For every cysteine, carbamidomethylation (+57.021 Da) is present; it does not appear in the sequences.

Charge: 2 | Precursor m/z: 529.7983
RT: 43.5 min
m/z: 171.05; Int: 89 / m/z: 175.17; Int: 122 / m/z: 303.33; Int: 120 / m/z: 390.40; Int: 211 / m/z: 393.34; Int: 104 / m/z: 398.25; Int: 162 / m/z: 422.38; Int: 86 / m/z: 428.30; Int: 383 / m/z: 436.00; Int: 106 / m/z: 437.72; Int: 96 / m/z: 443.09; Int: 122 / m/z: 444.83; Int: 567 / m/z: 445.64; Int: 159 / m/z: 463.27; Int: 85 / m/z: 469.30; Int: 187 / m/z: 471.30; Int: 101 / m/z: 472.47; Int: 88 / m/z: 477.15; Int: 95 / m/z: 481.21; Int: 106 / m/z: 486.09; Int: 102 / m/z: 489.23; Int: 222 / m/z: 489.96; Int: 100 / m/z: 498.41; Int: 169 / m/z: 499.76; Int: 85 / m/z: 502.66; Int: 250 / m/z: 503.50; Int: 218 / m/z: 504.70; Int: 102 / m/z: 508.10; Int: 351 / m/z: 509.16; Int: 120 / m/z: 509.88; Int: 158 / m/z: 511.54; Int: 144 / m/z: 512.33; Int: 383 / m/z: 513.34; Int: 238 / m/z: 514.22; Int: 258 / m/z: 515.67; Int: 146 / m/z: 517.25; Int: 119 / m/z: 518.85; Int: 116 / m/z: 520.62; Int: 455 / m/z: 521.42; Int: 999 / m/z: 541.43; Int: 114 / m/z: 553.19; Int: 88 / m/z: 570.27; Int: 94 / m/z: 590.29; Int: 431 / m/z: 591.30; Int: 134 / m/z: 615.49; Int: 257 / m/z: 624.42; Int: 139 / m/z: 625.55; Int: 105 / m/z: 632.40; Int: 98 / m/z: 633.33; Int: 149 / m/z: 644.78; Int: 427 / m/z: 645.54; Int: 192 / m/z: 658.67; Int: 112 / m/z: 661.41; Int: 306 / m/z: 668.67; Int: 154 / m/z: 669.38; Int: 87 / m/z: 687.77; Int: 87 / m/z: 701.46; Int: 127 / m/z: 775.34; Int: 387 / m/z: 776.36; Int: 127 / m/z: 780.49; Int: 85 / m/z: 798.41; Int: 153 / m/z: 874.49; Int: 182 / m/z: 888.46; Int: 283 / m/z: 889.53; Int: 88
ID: VALNATWQR
Match probability: 99%
Calculated monoisotopic mass: 1057.5669 Da | Error: +14.3 ppm | Share of listed intensity explained: 30% | Residues the ladder does not order: V1-A2, W7-Q8
Peak annotations:
  444.83 y7++
  520.62 parent-H2O++
  590.29 y4
  775.34 y6
  661.41 y5
  888.46 y7
  489.23 y3
  469.30 b5
  398.25 b4
  591.30 y4 isotope
  776.36 y6 isotope
  175.17 y1
  570.27 b6
  171.05 b2
  889.53 y7 isotope

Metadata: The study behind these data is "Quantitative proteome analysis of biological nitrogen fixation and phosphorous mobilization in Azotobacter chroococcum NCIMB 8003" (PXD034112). Enzyme: trypsin. Mass spectrometer Orbitrap Fusion, fragmentation CID. Fragment m/z values are accurate only to about 0.5.